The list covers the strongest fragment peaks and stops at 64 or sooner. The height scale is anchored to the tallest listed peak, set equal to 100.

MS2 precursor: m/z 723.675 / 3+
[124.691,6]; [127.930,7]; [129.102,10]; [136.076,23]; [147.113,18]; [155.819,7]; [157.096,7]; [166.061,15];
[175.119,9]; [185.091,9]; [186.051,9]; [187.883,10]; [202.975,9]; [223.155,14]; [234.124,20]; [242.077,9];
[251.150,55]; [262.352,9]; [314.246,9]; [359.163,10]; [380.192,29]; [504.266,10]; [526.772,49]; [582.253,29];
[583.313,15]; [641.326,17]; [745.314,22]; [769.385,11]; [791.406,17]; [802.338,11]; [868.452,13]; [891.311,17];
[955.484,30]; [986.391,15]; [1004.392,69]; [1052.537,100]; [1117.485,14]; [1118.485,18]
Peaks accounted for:
129.102: y1-H2O
136.076: immonium Y
147.113: y1
157.096: internal PS-CO
185.091: internal PS
223.155: a2
251.150: b2
380.192: b3
504.266: y4
526.772: y9 2+
582.253: b5
583.313: y10 2+
641.326: y5
745.314: b6
769.385: y6
802.338: b7
868.452: y7
955.484: y8
986.391: b9-H2O
1004.392: b9
1052.537: y9
1117.485: b10
1118.485: b10 M+1
Proposed sequence: LHESDYGSDLPSVQHELDK, 99%
Calculated monoisotopic mass: 2168.0022 Da; Explained intensity: 79%; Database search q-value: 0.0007; Order not shown by the fragments: L1-H2, S4-D5, S8-D9, E16-D18

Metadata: Protein cleavage by trypsin. The experiment used Orbitrap Fusion as its mass spectrometer.